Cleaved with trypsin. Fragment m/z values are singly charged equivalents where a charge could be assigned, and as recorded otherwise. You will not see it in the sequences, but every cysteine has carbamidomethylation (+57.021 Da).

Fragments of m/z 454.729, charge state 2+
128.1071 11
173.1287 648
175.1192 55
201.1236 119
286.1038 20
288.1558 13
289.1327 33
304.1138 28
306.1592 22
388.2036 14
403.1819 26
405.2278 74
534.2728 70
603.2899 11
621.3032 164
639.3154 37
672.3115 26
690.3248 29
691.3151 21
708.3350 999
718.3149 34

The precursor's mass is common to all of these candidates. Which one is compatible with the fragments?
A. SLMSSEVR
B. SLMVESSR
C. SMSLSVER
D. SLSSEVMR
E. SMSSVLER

Option D. The b and y ion matches total 3 for A, 3 for B, 1 for C, 8 for D and 1 for E.

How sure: 0.99
Peak labels:
173.1287,a2
175.1192,y1
201.1236,b2
286.1038,internal SSE-H2O
288.1558,b3
289.1327,y2-NH3
304.1138,internal SSE
306.1592,y2
388.2036,y3-NH3
403.1819,internal SSEV
405.2278,y3
534.2728,y4
621.3032,y5
690.3248,y6-H2O
691.3151,y6-NH3
708.3350,y6